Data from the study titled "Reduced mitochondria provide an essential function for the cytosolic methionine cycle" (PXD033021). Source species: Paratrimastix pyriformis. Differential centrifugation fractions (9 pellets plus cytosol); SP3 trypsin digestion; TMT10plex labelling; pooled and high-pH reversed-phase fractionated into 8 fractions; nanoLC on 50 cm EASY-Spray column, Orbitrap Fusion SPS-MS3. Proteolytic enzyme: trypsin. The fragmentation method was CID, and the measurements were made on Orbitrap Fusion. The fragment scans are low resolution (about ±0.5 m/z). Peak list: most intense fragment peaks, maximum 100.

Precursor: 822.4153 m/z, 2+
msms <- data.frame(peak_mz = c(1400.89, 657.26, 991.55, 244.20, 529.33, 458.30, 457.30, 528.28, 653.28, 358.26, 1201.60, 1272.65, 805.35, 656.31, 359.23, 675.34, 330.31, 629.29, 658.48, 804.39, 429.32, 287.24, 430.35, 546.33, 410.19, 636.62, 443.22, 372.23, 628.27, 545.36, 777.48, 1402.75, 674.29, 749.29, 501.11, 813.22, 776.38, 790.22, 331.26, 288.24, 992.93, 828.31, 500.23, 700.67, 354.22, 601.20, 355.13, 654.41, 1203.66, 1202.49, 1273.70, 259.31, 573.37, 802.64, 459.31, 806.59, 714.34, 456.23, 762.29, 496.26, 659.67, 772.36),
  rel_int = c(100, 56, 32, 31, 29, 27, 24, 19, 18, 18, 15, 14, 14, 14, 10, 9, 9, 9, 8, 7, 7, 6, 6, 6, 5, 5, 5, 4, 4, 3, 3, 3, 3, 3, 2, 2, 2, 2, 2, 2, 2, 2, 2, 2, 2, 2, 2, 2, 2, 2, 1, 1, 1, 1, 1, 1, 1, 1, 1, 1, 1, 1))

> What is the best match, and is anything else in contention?
1. [TMT6plex]-GGPEGSNYPIAQPQ: 99%

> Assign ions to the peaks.
244.20 = y2 | 287.24 = b1 | 354.22 = y3-H2O | 372.23 = y3 | 443.22 = y4 | 653.28 = y6 | 654.41 = y6 isotope | 828.31 = b7 | 991.55 = b8 | 1201.60 = b10 | 1202.49 = b10 isotope | 1272.65 = b11 | 1273.70 = b11 isotope | 1400.89 = b12

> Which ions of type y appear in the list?
y2, y3, y4 and y6.

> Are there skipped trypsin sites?
No site was missed.

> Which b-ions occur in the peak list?
b1, b7, b8, b10, b11 and b12.